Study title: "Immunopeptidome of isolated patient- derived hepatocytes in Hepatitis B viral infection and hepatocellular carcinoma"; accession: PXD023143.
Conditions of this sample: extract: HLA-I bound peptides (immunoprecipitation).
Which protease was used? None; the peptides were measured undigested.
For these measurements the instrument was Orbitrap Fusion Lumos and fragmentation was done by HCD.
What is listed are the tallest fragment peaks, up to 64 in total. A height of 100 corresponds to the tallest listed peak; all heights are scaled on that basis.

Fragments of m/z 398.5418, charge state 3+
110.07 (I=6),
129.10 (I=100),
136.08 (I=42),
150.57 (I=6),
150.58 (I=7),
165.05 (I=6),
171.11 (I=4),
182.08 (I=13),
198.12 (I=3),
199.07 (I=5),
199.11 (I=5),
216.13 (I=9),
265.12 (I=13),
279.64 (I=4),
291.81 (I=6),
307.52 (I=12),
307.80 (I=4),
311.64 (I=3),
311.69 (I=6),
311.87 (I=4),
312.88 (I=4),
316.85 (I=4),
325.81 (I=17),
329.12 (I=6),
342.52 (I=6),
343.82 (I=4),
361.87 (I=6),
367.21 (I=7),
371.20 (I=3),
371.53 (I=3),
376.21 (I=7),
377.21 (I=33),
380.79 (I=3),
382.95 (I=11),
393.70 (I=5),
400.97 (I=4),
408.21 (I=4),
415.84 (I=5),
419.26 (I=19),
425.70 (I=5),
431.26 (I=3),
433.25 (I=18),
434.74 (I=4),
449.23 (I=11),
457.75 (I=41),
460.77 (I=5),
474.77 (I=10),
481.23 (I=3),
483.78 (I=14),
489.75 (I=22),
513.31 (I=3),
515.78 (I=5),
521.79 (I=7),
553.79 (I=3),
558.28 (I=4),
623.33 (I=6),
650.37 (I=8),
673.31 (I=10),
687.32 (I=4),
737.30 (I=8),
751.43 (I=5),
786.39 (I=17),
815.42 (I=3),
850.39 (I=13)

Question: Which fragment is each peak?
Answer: y1 = 182.08, y2 = 329.12, y4++ = 311.64, y5 = 737.30, y6 = 850.39, y6++ = 425.70, y7++ = 489.75, y8++ = 553.79, b2 = 216.13, b7++ = 433.25, y2-CH4SO = 265.12, y4-CH4SO = 558.28, y4-CH4SO++ = 279.64, y5-CH4SO = 673.31, y6-CH4SO = 786.39, y6-CH4SO++ = 393.70, y7-CH4SO++ = 457.75, y7-NH3++ = 481.23, y8-CH4SO++ = 521.79, b2-H2O = 198.12, b2-NH3 = 199.11, prec-CH4SO+++ = 377.21, int(KIDR) = 513.31, H immonium = 110.07, Y immonium = 136.08

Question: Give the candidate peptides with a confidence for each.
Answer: SKKIDRHM[Oxidation]Y, probability 99%

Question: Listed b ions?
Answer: b2 and b7.

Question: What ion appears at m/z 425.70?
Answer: The signal at m/z 425.70 corresponds to y6++, namely the last 6 residues (IDRHMY), charge 2+.

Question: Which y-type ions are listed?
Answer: y1, y2, y4, y5, y6, y7 and y8.